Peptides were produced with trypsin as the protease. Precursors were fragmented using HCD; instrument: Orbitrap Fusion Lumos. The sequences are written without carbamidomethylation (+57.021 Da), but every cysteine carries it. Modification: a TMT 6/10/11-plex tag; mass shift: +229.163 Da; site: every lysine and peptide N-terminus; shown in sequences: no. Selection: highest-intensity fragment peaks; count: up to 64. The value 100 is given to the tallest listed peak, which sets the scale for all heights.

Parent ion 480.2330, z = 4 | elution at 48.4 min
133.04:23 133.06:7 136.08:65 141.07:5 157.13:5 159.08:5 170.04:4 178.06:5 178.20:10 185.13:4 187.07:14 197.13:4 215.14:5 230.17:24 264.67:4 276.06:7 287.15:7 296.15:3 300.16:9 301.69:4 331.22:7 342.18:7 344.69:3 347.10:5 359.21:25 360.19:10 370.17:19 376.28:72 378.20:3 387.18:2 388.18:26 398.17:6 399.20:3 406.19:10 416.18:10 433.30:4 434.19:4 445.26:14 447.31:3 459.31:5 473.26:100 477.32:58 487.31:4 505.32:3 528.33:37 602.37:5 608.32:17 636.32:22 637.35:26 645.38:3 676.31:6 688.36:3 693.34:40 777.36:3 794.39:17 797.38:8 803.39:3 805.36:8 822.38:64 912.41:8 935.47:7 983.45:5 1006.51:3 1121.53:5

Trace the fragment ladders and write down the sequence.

Taking the precursor at m/z 480.2330 with its charge of 4+, we get a neutral mass of 1916.903 Da.

y ladder, starting at 19.018 for water plus a proton, read from the C-terminus:
y1 376.28: +357.26 = K(+229.16)
y2 477.32: +101.04 = T
y3 637.35: +160.03 = C(+57.02)
y4 797.38: +160.03 = C(+57.02)
y5 912.41: +115.03 = D
y6 983.45: +71.04 = A
From the end of the y ladder to the whole peptide (MH+): 934.46 = residues not identified by this step

b series (read from the N-terminus; start 1.007, a proton):
b1 359.21: +358.20 = E with the terminal +229.16
b2 473.26: +114.05 = N
b3 636.32: +163.06 = Y
b4 693.34: +57.02 = G
b5 822.38: +129.04 = E
b6 935.47: +113.09 = L/I
b7 1006.51: +71.04 = A
b8 1121.53: +115.02 = D

So the match is ENYGELADCCTK, and its mass works out to 1916.901 Da. The masses do not tell L from I, so that choice is not read from the ladders.

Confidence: 99%
Assignments: y1 at 376.28, y2 at 477.32, y3 at 637.35, y4 at 797.38, y4++ at 399.20, y5 at 912.41, y6 at 983.45, b1 at 359.21, b2 at 473.26, b3 at 636.32, b4 at 693.34, b5 at 822.38, b6 at 935.47, b7 at 1006.51, b8 at 1121.53, y2-H2O at 459.31, b4-NH3 at 676.31, b5-NH3 at 805.36, a1 at 331.22, a2 at 445.26, a3 at 608.32, a5 at 794.39, int. LA-CO at 157.13, int. GE-CO at 159.08, int. LA at 185.13, int. GE at 187.07, int. DC at 276.06, int. GEL at 300.16, int. ADC at 347.10, imm. C(cam) at 133.04, imm. Y at 136.08, cleaved tag at 230.17